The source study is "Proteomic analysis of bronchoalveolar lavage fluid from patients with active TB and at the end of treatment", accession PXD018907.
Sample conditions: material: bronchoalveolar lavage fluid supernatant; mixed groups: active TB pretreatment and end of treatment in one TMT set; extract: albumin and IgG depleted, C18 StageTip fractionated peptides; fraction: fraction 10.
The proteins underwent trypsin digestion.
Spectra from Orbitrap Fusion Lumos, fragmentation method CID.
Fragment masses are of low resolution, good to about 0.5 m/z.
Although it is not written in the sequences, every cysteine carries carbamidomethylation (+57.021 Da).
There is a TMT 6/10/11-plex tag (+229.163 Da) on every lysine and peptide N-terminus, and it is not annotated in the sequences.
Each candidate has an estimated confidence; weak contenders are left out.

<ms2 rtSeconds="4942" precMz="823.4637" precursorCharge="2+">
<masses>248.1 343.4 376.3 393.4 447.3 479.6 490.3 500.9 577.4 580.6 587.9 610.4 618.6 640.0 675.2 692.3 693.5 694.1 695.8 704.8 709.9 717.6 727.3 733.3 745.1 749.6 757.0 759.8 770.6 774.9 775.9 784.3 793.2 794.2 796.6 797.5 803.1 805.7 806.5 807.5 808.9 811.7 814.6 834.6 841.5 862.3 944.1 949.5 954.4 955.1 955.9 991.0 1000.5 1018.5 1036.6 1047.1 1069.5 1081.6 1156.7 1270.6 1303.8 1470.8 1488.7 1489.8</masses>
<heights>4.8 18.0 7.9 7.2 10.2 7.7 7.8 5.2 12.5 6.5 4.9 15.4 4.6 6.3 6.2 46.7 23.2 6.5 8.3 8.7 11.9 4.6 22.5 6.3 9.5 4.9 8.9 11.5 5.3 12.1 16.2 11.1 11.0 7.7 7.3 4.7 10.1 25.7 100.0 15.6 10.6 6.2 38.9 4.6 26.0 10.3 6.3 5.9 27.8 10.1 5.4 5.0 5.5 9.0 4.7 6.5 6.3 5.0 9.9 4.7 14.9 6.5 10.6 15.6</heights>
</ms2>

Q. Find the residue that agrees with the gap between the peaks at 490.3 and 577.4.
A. The peaks are 87.1 apart, matching serine (S) with residue mass 87.0.

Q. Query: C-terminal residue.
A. The residue is lysine (K).

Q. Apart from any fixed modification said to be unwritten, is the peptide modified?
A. Modifications to report: none.

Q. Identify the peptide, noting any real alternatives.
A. LFSDLGSSYAK (0.99)

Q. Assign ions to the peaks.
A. 376.3 y1, 447.3 y2, 610.4 y3, 784.3 y5, 841.5 y6, 954.4 y7, 1069.5 y8, 1156.7 y9, 1303.8 y10, 343.4 b1, 490.3 b2, 577.4 b3, 692.3 b4, 805.7 b5, 862.3 b6, 949.5 b7, 1036.6 b8, 1270.6 b10, 1018.5 b8-H2O, 814.6 parent-H2O++, 693.5 b4 isotope

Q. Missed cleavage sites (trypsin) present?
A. Zero missed sites.

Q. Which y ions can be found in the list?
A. y1, y2, y3, y5, y6, y7, y8, y9 and y10.

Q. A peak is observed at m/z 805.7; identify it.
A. m/z 805.7, ion b5, the first 5 residues (LFSDL), charge 1+.

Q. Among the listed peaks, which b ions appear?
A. b1, b2, b3, b4, b5, b6, b7, b8 and b10.